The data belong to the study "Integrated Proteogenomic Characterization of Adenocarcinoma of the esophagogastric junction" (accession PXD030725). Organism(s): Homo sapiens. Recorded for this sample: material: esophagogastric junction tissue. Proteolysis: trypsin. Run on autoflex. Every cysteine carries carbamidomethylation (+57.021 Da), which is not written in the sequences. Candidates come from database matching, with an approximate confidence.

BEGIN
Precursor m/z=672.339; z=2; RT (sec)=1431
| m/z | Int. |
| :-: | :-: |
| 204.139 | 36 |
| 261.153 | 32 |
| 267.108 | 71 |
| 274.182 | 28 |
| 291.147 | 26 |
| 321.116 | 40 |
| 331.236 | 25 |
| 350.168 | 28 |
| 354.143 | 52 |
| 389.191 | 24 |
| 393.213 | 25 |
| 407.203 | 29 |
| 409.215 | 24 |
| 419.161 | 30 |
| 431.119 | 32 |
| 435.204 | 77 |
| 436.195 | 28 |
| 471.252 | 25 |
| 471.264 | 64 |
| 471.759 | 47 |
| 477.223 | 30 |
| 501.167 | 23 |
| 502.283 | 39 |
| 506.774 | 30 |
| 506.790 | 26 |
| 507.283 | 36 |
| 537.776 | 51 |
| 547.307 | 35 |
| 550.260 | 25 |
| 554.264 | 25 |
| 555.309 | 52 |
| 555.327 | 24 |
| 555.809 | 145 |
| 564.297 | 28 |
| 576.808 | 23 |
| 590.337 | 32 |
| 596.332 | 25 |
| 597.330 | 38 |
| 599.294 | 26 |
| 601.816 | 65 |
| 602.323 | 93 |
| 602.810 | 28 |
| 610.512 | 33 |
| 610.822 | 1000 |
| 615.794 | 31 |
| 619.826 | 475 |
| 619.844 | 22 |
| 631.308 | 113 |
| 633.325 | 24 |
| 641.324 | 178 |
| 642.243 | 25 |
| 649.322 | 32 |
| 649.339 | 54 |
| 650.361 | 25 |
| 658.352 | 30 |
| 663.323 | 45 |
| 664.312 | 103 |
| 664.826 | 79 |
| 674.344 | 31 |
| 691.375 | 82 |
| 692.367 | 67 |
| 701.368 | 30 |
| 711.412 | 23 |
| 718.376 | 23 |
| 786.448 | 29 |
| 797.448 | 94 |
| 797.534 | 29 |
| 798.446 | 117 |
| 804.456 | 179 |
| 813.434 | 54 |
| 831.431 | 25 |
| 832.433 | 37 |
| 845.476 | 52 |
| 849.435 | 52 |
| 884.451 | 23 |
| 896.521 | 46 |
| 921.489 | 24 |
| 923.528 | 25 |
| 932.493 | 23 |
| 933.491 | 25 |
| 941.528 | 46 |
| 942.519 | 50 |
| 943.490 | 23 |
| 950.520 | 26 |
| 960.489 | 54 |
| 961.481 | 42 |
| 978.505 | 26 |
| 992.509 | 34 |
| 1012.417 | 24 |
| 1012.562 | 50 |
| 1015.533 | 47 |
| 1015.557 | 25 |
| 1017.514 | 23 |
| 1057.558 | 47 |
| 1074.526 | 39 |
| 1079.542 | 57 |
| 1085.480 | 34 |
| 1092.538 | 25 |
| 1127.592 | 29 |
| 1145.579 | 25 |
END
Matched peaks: none made
Candidates, best first: not identified